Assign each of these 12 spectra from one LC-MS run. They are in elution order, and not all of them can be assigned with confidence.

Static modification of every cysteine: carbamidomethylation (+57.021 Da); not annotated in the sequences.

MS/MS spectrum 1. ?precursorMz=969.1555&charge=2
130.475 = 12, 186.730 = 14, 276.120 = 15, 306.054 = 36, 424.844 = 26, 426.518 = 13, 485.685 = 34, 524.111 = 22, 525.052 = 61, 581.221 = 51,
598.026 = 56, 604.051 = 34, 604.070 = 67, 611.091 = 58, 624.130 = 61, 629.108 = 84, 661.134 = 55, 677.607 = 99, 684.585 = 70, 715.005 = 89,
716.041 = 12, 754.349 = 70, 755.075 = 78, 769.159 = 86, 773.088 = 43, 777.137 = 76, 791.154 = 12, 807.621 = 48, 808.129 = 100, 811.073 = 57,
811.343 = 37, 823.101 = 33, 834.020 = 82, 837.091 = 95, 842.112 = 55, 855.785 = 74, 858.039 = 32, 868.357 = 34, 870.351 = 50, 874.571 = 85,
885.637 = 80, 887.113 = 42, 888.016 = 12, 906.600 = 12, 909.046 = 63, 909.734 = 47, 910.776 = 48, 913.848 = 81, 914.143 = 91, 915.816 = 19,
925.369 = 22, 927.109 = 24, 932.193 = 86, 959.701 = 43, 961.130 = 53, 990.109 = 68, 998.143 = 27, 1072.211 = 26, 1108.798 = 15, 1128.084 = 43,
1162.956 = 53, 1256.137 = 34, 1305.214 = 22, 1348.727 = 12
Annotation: no ion series assigned
Peptide: unidentified

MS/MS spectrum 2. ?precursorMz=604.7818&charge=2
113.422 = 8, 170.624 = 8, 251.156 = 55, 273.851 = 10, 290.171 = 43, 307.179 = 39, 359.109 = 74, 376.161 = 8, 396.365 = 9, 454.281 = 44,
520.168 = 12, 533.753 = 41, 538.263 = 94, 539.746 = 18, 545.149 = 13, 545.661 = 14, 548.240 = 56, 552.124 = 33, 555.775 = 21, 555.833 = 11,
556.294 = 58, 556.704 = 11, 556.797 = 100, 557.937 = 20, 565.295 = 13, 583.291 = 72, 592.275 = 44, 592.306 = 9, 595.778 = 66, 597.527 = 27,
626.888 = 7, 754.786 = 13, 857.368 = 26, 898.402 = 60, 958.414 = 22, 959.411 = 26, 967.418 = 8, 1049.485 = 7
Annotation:
b5: 538.263
y8 2+: 548.240
precursor-H2O 2+: 595.778
y6: 857.368
y7: 958.414
y7 M+1: 959.411
Peptide: IHTGERPY[Phospho]R - favoured, 70% / LHTGERPY[Phospho]R - outside chance, 5%

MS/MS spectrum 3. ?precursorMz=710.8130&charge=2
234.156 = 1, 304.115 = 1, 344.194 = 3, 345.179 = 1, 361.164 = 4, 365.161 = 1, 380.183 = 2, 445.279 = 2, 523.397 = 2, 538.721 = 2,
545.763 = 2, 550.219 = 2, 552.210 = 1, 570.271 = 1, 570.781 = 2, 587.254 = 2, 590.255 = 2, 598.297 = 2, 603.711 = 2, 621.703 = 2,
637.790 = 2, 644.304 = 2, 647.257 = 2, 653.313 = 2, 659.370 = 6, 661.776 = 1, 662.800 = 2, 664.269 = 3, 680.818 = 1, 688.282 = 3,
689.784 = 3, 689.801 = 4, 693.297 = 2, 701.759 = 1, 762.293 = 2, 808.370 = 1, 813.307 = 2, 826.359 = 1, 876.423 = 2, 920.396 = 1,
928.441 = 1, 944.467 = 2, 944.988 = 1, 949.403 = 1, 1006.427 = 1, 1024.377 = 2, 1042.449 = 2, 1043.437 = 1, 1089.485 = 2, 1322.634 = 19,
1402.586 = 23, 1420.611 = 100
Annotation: no ion series assigned
Peptide: unassigned

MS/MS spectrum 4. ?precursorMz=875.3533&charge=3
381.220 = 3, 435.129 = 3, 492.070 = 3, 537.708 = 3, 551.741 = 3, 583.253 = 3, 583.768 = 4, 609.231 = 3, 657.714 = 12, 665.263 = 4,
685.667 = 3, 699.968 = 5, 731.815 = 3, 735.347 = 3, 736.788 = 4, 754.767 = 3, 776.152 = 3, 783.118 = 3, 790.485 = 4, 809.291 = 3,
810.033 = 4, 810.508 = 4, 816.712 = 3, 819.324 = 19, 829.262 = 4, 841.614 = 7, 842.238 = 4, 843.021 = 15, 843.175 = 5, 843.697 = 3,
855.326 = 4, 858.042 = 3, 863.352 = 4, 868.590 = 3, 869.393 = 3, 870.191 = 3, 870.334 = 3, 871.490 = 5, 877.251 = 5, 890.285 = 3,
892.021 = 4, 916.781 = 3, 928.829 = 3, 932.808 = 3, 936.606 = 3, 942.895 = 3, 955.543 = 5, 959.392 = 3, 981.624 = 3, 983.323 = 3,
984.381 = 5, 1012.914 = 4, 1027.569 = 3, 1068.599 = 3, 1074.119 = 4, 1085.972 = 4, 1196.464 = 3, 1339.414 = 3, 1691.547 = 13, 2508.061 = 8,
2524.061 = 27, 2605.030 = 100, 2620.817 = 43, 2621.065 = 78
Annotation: no ion series assigned
Peptide: not identified

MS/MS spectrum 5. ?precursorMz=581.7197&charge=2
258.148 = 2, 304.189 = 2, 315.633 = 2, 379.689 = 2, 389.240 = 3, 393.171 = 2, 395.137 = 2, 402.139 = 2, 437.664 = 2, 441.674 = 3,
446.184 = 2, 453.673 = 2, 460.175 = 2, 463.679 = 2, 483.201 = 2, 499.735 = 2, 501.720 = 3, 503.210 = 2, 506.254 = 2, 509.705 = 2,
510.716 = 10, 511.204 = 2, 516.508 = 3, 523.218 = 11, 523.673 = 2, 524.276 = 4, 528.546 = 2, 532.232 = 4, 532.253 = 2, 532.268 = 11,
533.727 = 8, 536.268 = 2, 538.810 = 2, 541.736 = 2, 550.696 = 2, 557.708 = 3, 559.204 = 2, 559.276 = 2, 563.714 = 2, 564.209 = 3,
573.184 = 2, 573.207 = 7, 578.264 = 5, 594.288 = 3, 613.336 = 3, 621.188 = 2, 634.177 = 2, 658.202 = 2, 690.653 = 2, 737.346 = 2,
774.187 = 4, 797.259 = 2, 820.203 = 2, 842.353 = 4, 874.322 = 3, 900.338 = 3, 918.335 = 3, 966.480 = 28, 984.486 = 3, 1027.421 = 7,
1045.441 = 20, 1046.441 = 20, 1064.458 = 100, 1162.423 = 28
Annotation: no ion series assigned
Peptide: no reliable match

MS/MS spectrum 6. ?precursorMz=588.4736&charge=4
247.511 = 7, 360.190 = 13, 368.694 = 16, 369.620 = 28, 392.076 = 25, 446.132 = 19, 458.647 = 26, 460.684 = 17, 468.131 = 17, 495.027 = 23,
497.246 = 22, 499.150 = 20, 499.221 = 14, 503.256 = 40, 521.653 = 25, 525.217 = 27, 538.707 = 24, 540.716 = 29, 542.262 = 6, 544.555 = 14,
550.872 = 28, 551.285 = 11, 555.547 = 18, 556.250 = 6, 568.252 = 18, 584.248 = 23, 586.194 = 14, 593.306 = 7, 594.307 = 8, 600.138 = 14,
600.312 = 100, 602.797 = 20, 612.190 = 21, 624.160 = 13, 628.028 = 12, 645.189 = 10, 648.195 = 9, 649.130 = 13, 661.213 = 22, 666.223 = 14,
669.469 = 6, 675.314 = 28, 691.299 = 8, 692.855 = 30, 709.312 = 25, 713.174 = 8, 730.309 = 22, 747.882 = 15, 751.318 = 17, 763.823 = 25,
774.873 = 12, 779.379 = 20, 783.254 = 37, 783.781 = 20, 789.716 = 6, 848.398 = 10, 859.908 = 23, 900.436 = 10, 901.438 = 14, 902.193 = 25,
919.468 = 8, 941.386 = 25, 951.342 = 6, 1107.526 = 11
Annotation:
y4: 503.256
y5: 600.312
b9 2+: 661.213
b11 2+: 783.254
y14-H2O 2+: 951.342
Peptide: CRDPHHDY[Phospho]CEDWPEAQR - favoured, 75%

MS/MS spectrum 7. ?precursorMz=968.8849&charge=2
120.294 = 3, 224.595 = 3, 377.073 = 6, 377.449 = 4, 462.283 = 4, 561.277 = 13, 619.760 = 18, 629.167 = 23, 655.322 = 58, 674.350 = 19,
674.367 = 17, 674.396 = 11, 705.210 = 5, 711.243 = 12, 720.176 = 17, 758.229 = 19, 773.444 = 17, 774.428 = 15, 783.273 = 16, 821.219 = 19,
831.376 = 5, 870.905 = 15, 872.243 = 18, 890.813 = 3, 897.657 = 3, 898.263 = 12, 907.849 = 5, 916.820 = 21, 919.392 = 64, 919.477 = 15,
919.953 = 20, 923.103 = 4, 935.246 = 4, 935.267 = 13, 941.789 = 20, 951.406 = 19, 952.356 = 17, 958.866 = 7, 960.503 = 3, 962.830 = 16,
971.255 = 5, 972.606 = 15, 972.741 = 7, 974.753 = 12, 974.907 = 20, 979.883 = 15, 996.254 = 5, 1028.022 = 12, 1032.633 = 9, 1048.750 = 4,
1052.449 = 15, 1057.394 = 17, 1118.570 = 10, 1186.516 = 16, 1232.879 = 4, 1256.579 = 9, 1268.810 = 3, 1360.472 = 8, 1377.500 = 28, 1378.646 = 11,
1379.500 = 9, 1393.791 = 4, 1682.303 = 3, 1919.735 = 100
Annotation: no ion series assigned
Peptide: unidentified

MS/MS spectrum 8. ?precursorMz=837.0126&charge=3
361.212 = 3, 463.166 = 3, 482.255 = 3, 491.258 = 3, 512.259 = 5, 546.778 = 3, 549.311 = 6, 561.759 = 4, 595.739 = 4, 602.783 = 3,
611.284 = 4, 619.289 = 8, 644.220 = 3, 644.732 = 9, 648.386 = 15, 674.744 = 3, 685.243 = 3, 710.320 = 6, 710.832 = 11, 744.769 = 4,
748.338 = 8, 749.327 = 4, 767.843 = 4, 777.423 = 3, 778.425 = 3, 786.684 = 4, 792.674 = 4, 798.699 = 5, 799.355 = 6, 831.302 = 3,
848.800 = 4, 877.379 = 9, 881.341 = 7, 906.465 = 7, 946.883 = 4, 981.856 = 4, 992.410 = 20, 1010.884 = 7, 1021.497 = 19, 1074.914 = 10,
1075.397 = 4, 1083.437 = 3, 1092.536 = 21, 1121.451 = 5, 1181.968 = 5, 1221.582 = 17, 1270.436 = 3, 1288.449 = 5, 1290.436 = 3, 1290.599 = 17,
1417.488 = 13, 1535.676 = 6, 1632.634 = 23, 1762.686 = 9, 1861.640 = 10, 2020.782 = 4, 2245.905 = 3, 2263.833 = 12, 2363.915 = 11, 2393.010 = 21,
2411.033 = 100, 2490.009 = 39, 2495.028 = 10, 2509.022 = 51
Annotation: no ion series assigned
Peptide: unknown

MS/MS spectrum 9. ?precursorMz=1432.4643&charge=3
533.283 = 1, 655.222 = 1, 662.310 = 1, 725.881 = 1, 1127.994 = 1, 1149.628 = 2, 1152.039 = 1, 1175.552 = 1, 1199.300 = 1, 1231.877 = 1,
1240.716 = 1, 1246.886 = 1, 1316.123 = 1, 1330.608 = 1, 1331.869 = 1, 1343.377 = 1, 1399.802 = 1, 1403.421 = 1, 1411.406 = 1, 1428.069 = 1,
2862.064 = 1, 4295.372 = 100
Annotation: no ion series assigned
Peptide: unidentified

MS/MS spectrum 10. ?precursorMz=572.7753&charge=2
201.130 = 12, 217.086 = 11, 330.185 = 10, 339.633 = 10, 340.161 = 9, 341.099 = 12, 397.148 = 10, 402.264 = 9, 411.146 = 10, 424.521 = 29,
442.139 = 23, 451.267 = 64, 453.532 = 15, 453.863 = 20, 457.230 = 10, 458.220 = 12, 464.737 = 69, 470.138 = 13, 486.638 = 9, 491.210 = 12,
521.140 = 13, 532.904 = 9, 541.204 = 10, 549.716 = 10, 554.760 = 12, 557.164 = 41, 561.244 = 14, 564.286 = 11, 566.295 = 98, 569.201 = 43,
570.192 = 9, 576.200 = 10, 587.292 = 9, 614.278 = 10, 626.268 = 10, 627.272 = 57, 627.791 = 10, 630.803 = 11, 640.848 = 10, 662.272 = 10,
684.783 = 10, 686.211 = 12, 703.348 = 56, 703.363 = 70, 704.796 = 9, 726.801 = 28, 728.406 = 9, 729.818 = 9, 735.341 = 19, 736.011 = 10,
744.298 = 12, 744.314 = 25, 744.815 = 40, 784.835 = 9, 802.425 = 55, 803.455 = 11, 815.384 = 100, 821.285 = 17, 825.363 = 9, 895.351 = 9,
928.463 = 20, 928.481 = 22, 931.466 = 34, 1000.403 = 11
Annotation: no ion series assigned
Peptide: unknown

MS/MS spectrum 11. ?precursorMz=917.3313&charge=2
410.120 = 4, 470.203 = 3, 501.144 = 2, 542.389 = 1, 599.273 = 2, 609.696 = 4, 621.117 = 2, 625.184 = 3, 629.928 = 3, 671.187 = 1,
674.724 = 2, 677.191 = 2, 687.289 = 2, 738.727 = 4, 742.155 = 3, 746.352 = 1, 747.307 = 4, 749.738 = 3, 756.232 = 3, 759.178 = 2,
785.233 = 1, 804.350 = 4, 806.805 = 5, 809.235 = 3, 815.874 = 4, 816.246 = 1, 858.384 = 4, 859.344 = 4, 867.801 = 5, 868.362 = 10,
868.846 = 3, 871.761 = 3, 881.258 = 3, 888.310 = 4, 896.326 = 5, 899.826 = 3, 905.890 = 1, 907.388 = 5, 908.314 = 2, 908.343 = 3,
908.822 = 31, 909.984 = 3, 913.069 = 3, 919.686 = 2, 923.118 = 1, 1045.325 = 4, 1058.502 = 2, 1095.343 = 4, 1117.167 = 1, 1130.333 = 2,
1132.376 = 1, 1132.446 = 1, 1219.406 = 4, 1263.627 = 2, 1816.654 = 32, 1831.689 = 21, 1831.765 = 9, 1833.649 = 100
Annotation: no ion series assigned
Peptide: no peptide assigned

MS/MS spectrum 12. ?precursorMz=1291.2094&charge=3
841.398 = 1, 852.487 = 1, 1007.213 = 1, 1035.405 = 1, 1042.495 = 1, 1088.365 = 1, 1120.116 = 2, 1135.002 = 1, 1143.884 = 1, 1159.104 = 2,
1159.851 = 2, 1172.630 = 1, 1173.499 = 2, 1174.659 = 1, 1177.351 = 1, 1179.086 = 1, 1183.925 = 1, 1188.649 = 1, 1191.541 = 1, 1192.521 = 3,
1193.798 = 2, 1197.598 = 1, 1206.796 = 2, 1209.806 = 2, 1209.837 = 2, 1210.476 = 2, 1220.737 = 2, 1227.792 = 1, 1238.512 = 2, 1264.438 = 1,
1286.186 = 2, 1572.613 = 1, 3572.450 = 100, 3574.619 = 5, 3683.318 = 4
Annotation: no ion series assigned
Peptide: unknown

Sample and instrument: Sample source (organism): Homo sapiens. Protein cleavage by trypsin.